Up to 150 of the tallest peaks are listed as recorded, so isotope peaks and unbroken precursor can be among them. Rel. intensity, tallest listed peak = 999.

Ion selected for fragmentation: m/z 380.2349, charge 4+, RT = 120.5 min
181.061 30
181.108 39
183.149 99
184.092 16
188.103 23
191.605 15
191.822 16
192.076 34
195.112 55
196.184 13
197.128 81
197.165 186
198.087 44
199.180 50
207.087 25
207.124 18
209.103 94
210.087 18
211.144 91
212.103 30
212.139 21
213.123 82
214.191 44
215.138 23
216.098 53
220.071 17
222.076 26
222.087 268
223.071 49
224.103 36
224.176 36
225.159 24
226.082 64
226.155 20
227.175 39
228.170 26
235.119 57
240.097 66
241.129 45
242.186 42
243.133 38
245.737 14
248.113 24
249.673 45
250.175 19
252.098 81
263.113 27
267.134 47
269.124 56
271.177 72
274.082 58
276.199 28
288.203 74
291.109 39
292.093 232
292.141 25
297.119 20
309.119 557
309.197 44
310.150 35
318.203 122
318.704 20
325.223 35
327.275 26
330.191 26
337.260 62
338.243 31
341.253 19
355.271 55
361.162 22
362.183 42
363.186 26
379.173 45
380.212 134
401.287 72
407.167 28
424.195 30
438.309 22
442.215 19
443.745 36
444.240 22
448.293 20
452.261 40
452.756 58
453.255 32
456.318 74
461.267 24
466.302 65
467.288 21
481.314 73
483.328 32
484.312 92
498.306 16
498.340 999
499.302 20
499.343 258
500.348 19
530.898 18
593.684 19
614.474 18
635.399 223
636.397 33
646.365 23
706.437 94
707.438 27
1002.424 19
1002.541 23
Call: KILEINTAHPIIR
Estimated probability: 99%
Molecular formula: C69H120N20O18; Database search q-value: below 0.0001; Protein match: Chaperone protein HtpG (htpG, Q8KE61); Residues: 563-575; Neutral mass: 1516.910 Da; Order taken from the database: K1-I2, N6-T7, I12-R13
Fragment matches:
288.20 → y2 +IR
401.29 → y3 +I
498.34 → y4 +P
249.67 → y4++
635.40 → y5 +H
318.20 → y5++
706.44 → y6 +A
461.27 → y8++ +NT
242.19 → b2 +KI
355.27 → b3 +L
484.31 → b4 +E
271.18 → y2-NH3
481.31 → y4-NH3
452.26 → y8-H2O++
452.76 → y8-NH3++
224.18 → b2-H2O
225.16 → b2-NH3
337.26 → b3-H2O
338.24 → b3-NH3
466.30 → b4-H2O
467.29 → b4-NH3
214.19 → a2
327.28 → a3
456.32 → a4
292.14 → internal-TAH-H2O
310.15 → internal-TAH
424.20 → internal-NTAH
250.18 → y4++ 13C
318.70 → y5++ 13C
453.26 → y8-NH3++ 13C
499.34 → y4 13C
500.35 → y4 13C2
636.40 → y5 13C
707.44 → y6 13C

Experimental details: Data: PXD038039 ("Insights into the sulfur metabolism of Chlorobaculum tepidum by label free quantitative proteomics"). organism=Chlorobaculum tepidum TLS. The sample: material: whole cell lysate; time: 40 hours post incubation. Proteins were cut into peptides with trypsin. Fragmentation = HCD.